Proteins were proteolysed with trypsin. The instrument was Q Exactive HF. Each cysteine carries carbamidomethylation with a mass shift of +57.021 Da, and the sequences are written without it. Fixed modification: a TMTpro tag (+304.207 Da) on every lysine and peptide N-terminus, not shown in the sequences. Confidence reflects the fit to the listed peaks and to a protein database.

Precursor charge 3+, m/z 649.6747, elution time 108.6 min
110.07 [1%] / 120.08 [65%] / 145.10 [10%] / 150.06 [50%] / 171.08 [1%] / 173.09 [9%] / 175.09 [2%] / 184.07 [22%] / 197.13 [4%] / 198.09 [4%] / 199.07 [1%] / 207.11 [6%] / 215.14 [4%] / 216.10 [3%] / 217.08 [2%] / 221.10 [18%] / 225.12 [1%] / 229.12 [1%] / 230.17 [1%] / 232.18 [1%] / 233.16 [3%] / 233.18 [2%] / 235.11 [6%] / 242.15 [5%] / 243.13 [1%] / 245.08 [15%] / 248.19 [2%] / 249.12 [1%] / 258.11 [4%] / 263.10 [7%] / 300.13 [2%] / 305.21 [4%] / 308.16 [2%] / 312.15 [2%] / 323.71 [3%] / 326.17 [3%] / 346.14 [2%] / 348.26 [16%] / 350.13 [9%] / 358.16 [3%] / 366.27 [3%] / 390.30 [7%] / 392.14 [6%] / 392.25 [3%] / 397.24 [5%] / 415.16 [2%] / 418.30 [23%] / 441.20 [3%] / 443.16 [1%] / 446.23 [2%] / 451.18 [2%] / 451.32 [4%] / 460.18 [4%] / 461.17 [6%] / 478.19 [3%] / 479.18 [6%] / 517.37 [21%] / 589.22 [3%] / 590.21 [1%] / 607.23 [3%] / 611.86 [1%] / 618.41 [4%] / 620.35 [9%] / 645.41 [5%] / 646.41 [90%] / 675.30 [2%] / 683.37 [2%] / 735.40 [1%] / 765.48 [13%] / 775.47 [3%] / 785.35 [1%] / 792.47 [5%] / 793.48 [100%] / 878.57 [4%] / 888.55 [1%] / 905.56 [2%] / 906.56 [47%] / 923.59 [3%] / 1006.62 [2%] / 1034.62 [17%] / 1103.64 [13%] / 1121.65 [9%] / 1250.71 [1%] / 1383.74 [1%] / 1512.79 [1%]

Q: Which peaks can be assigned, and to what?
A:
  150.06 y1 +M
  221.10 y2 +A
  418.30 b1 +I
  517.37 b2 +V
  646.41 b3 +E
  793.48 b4 +F
  906.56 b5 +L
  1034.62 b6 +Q
  1121.65 b7 +S
  1383.74 b9 +FD
  1512.79 b10 +E
  775.47 b4-H2O
  888.55 b5-H2O
  1103.64 b7-H2O
  1250.71 b8-H2O
  390.30 a1
  618.41 a3
  765.48 a4
  878.57 a5
  1006.62 a6
  145.10 int. TA-CO
  173.09 int. TA
  197.13 int. IT-H2O
  198.09 int. QS-H2O
  207.11 int. SF-CO
  215.14 int. IT
  216.10 int. QS
  217.08 int. DE-CO
  225.12 int. EI-H2O
  229.12 int. VE
  235.11 int. SF
  242.15 int. LQ
  243.13 int. EI
  245.08 int. DE
  263.10 int. FD
  350.13 int. SFD
  358.16 int. DEI
  392.14 int. FDE
  478.19 int. QSFD
  479.18 int. SFDE
  120.08 imm F
  305.21 intact tag

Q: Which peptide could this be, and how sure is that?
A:
1. IVEFLQSFDEITAM (99%)

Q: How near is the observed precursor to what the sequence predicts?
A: We calculate m/z 649.6750, so the error is -0.5 ppm.

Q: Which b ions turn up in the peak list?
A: b1, b2, b3, b4, b5, b6, b7, b9 and b10.

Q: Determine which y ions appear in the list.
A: y1 and y2.